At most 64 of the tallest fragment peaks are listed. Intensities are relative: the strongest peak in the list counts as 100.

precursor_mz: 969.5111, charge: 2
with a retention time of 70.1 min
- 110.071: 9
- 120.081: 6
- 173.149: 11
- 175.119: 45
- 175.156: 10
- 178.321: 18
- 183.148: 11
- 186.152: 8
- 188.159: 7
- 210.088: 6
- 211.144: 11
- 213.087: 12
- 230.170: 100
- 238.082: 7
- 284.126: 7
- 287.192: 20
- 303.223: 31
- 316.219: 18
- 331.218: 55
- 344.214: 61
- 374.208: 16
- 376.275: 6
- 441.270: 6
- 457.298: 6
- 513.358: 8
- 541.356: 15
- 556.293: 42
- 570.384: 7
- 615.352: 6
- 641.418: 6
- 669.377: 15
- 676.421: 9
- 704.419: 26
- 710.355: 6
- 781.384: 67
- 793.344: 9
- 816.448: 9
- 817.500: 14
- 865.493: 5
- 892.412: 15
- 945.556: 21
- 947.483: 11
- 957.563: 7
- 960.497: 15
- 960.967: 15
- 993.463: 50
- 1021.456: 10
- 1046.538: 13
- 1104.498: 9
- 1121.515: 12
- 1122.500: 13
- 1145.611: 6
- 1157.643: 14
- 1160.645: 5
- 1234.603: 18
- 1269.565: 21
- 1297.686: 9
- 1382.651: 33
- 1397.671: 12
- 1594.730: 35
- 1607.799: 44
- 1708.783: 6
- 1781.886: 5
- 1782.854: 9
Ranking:
* (+229.16)-TPLYLQPDAYGSLDR (high)
Modified residues: a TMT 6/10/11-plex tag on the N-terminus
Molecular formula: C85[13C]4H137N20[15N]O27
Precursor error: -1.1 ppm
Bond coverage: 8 of 14
Order not fixed by the main ion series: P2-L3, P7-D8, Y10-D14
Labelled peaks: 175.119: y1, 183.148: PL-CO internal, 211.144: PL internal, 213.087: PD internal, 230.170: tag ion, 284.126: PDA internal, 303.223: a1, 331.218: b1, 374.208: PLY internal, 513.358: a3, 541.356: b3, 615.352: PLYLQ internal, 676.421: a4, 704.419: b4, 710.355: y6, 781.384: y7, 817.500: b5, 945.556: b6, 960.497: precursor-H2O^2+, 993.463: y9, 1104.498: y10-NH3, 1121.515: y10, 1157.643: b8, 1234.603: y11, 1397.671: y12, 1607.799: y14
Likely co-fragmented peptide: (+229.16)-NPDIFTEVANC(+57.02)C(+57.02)IR/2 at m/z 969.47, with 556.293: b3, 669.377: b4, 793.344: y6, 816.448: b5, 892.412: y7, 1021.456: y8, 1046.538: b7, 1122.500: y9, 1145.611: b8, 1269.565: y10, 1382.651: y11, 1594.730: y13

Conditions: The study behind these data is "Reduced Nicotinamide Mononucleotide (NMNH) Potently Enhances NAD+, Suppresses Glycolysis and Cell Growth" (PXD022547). Taxon: Homo sapiens. Proteins extracted in 8 M urea, reduced, alkylated, trypsin digested 14 h, TMT sixplex labelled, pooled, desalted, HPLC fractionated; nano-LC-MS/MS on Orbitrap Fusion Lumos in data-dependent acquisition. Protease: trypsin. Acquisition details: instrument Orbitrap Fusion Lumos, fragmentation HCD.